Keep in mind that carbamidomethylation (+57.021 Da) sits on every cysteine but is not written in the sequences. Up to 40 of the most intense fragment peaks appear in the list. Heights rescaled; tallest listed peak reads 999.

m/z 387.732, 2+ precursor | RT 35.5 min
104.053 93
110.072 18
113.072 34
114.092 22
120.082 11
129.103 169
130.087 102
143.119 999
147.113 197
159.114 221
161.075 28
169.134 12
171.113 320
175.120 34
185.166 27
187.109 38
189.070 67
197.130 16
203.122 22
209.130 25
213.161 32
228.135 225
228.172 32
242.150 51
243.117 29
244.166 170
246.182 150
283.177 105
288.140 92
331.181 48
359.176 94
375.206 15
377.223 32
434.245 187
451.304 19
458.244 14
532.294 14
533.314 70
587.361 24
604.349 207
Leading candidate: GLAVGMVK (almost certain, 99%)
Elemental formula: C34H63N9O9S | Theoretical neutral mass: 773.4469 Da | Explained intensity: 77% | Bonds covered: 6 of 7
What each peak is:
- y1, 147.113
- y2, 246.182
- y3, 377.223
- y4, 434.245
- y5, 533.314
- y6, 604.349
- b2, 171.113
- b3, 242.150
- y1-H2O, 129.103
- y1-NH3, 130.087
- y2-H2O, 228.172
- a2, 143.119
- int GM-CO, 161.075
- int GM, 189.070
- int AVG, 228.135
- int VGM, 288.140
- int AVGM, 359.176
- imm(M), 104.053

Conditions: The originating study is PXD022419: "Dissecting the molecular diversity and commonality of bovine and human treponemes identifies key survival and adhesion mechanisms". Recorded for this sample: organism: Treponema sp. T19; material: cell pellet. Proteins were subjected to digestion with trypsin. Tandem mass spectra were obtained on Q Exactive.